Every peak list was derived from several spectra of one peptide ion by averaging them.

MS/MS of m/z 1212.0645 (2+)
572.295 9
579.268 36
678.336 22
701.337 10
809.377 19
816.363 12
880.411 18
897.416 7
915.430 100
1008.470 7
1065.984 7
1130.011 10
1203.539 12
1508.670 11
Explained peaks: 572.295 [b(5)]; 579.268 [y(5)]; 678.336 [y(6)]; 701.337 [b(6)]; 809.377 [y(7)]; 816.363 [b(7)]; 880.411 [y(8)]; 897.416 [b(8)-H2O]; 915.430 [b(8)]; 1203.539 [prec-NH3++]; 1508.670 [y(14)]
Putative peptide: KQESVEDVPC(cam)GNTVAMVGLDQF
Reliability: probable
Other contenders: none in contention
Mods: carbamidomethylation on C10
Elemental formula: C102H163N27O37S2
Bond coverage: 8 of 21

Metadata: Sample origin: Zea mays. Fragmentation method: CID.